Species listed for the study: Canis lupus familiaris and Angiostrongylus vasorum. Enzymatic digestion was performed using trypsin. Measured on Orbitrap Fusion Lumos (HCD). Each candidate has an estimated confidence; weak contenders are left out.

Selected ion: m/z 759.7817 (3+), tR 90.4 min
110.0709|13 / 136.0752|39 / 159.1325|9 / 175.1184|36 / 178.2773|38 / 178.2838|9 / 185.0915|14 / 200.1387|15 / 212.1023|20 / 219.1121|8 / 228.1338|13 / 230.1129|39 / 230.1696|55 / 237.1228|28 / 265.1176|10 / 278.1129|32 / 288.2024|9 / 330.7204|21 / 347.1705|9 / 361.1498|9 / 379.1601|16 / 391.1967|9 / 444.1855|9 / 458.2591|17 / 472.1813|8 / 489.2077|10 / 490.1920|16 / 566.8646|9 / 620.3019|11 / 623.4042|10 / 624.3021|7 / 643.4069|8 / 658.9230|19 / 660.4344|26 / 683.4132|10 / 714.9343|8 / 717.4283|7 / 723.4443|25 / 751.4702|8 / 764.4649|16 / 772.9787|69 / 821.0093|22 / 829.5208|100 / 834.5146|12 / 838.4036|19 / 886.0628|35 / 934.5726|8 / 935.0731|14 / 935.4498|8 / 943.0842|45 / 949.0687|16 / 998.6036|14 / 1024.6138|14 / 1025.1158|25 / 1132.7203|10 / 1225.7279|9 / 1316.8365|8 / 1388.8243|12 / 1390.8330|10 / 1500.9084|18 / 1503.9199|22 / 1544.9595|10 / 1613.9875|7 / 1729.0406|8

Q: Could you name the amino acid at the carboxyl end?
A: R = arginine.

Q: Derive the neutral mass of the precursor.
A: 2276.323 Da, calculated as (m/z − 1.00728) × 3.

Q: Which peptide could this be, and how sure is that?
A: GATYNIIVEALK[TMT6plex]DQK[TMT6plex]R
Confidence: high, 99%
Could also be: none close

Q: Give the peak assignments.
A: y10++ = 829.5208; y9++ = 772.9787; tag ion = 230.1696; y12++ = 943.0842; Y immonium = 136.0752; b3 = 230.1129; y1 = 175.1184; y11++ = 886.0628; int(YN) = 278.1129; int(TY-CO) = 237.1228; y3 = 660.4344; y8++ = 723.4443; y13++ iso1 = 1025.1158; y10-NH3++ = 821.0093; y3++ = 330.7204; b3-H2O = 212.1023; y7++ = 658.9230; int(TYN) = 379.1601; b5-NH3 = 490.1920; y9-NH3++ = 764.4649; int(NI-CO) = 200.1387; y13++ = 1024.6138; y12-NH3++ iso1 = 935.0731; int(NI) = 228.1338; b6 = 620.3019; y6++ = 623.4042; int(TY) = 265.1176; y13+++ = 683.4132; b5-H2O = 489.2077; y9 = 1544.9595; y5 = 1132.7203; int(YNI) = 391.1967; int(TYN-H2O) = 361.1498; y5++ = 566.8646; y12-NH3++ = 934.5726; y8-NH3++ = 714.9343; y3-NH3 = 643.4069; y7 = 1316.8365